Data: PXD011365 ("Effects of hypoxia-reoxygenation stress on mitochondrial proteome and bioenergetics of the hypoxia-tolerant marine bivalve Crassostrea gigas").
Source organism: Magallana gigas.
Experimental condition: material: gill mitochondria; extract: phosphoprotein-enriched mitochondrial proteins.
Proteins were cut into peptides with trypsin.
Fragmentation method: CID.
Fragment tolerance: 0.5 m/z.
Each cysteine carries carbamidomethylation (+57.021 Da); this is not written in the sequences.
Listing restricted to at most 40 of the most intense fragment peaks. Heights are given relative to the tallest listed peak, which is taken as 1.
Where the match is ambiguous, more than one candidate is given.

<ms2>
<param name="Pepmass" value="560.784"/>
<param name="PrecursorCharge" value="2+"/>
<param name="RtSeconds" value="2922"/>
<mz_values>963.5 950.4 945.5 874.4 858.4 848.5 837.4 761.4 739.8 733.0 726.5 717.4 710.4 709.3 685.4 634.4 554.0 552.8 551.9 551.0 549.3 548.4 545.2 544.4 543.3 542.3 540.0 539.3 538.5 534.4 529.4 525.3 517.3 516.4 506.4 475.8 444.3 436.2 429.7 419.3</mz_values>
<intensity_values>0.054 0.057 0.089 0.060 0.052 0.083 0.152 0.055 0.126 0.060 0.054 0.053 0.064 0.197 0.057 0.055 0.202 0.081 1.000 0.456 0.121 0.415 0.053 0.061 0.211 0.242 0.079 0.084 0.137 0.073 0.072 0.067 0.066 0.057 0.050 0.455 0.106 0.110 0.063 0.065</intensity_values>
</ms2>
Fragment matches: y3 at 436.2 | y5 at 709.3 | y6 at 837.4 | y7 at 950.4 | y7^2+ at 475.8 | y8^2+ at 525.3 | b6 at 685.4 | precursor-H2O^2+ at 551.9 | y5 13C at 710.4
Plausible peptides:
1. AVIQCLCTR (confidence 99%)
Molecular formula: C45H81N15O14S2; Monoisotopic mass: 1119.5529 Da; Bonds covered: 5 of 8; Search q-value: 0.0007; Protein match: Beta-hexosaminidase bacterial type N-terminal domain-containing protein (A0A8W8HZ24); Position in protein: 151-159; Organism: Magallana gigas; Precursor neutral mass: 1119.553 Da; Order not shown by the fragments: C5-L6, C7-R9